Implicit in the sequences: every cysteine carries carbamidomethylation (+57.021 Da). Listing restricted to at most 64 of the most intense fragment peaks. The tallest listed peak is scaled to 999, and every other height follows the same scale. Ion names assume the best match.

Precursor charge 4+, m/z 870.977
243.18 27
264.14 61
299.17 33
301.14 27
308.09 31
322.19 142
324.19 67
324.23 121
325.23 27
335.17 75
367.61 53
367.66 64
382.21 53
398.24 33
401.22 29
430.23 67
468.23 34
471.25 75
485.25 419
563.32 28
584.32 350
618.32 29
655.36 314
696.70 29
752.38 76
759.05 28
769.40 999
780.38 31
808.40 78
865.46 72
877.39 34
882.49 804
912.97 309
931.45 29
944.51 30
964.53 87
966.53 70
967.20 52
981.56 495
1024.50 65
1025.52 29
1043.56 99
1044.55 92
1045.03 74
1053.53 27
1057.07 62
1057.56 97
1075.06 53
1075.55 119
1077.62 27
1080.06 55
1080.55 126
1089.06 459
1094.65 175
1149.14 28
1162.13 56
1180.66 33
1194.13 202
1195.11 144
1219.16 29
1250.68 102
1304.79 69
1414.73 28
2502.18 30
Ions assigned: internal LNA (299.17) | y2+ (322.19) | internal PLL (324.23) | internal VLNA (398.24) | y3-NH3+ (468.23) | y3+ (485.25) | internal PLPPSA (563.32) | y4+ (584.32) | y5+ (655.36) | y6-NH3+ (752.38) | y6+ (769.40) | y7-NH3+ (865.46) | b7+ (877.39) | y7+ (882.49) | b15++ (912.97) | y8-NH3+ (964.53) | b26+++ (966.53) | y8+ (981.56) | b18-NH3++ (1045.03) | b18++ (1053.53) | y9-NH3+ (1077.62) | b19-H2O++ (1080.06) | b19-NH3++ (1080.55) | b19++ (1089.06) | y9+ (1094.65) | b21++ (1194.13) | b22++ (1250.68) | y11+ (1304.79)
Shortlist:
1. DM(+15.99)TEDRIPEILERPLPPSAPLLVLNAVYFR, probability 90%
Theoretical neutral mass: 3479.8487 Da | Explained intensity: 75% | Bonds covered: 12 of 29 | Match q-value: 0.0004 | From protein: Serine protease inhibitor, putative (IscW_ISCW005088, B7PH24) | Organism: Ixodes scapularis | Precursor neutral mass: 3479.879 Da

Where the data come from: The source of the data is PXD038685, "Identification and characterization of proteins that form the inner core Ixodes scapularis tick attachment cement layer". Organisms in this study: Ixodes scapularis and Oryctolagus cuniculus. Experimental condition: extract: urea protein extract, trypsin digest. Proteins were cut into peptides with trypsin. Instrument used: Q Exactive HF.